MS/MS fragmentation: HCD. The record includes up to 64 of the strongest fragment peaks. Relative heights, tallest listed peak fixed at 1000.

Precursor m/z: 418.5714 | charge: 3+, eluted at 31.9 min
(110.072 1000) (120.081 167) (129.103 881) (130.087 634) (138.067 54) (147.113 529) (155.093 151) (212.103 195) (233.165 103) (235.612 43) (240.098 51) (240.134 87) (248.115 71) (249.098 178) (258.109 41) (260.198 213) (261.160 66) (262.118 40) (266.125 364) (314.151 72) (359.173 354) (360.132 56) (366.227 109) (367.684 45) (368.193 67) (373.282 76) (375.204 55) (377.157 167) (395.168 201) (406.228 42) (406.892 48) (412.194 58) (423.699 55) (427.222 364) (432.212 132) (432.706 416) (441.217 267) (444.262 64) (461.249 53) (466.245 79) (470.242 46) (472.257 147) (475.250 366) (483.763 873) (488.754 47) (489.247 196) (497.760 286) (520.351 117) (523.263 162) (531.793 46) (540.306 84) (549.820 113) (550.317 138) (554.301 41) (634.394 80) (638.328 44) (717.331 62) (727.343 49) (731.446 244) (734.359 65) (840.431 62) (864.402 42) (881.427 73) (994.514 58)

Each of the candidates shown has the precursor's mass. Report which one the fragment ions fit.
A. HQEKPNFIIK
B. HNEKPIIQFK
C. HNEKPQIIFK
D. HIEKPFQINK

It is A, HQEKPNFIIK.

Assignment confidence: 99%
Annotated peaks: 147.113: y1 | 260.198: y2 | 373.282: y3 | 520.351: y4 | 634.394: y5 | 731.446: y6 | 366.227: y6^2 | 266.125: b2 | 395.168: b3 | 523.263: b4 | 734.359: b6 | 367.684: b6^2 | 881.427: b7 | 441.217: b7^2 | 994.514: b8 | 497.760: b8^2 | 554.301: b9^2 | 129.103: y1-18 | 130.087: y1-17 | 549.820: y9-18^2 | 550.317: y9-17^2 | 248.115: b2-18 | 249.098: b2-17 | 377.157: b3-18 | 717.331: b6-17 | 359.173: b6-17^2 | 864.402: b7-17 | 432.212: b7-18^2 | 432.706: b7-17^2 | 488.754: b8-18^2 | 489.247: b8-17^2 | 212.103: internal PN | 233.165: internal FI-28 | 240.098: internal QE-18 | 258.109: internal QE | 261.160: internal FI | 262.118: internal NF | 375.204: internal NFI | 472.257: internal PNFI | 110.072: imm H | 120.081: imm F